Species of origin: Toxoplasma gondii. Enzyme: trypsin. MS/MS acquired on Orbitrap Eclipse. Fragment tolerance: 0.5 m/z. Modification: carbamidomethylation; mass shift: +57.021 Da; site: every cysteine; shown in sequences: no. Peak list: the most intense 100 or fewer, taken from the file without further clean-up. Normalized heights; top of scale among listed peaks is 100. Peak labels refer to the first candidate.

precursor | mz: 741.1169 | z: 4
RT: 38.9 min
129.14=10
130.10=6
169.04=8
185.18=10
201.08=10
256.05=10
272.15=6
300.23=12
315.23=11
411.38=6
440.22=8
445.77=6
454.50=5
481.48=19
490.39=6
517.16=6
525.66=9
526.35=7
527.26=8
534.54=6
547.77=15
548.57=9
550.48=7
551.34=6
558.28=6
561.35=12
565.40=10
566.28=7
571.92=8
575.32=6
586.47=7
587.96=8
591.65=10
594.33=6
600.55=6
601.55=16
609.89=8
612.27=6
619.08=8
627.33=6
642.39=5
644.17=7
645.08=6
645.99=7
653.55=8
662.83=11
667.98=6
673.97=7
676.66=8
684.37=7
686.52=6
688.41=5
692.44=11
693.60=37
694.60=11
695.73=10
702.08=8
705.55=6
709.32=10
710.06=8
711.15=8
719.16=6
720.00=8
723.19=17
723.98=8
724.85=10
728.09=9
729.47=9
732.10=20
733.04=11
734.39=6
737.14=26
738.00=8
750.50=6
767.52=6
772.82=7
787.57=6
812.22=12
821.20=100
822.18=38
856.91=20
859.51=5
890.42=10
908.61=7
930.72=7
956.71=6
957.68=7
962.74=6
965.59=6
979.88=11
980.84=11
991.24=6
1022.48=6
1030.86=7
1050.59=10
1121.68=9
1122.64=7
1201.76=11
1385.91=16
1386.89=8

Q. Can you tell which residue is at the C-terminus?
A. It is lysine (K).

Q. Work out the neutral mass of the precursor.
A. A neutral mass of 2960.438 Da follows from (m/z − 1.00728) × 4.

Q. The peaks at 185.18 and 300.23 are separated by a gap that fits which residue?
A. Gap of 115.05 observed, consistent with residue mass 115.03 for aspartate (D).

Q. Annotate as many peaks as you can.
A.
m/z 315.23: y3
m/z 859.51: y8
m/z 1201.76: y12
m/z 601.55: y12++
m/z 1385.91: y14
m/z 821.20: y17++
m/z 856.91: y18++
m/z 185.18: b2
m/z 300.23: b3
m/z 565.40: b6
m/z 750.50: b9
m/z 908.61: b11
m/z 1050.59: b13
m/z 1121.68: b14
m/z 710.06: b17++
m/z 812.22: y17-H2O++
m/z 693.60: b8 or y14++
m/z 1122.64: b14 isotope
m/z 1386.89: y14 isotope

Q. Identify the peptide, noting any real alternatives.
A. LADPPAGAGASAAAEAPASPSPASSSAEEKPAK
Estimated probability: 99%

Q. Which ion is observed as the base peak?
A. m/z 821.20 is due to y17++, that is, the last 17 residues (PASPSPASSSAEEKPAK), charge 2+.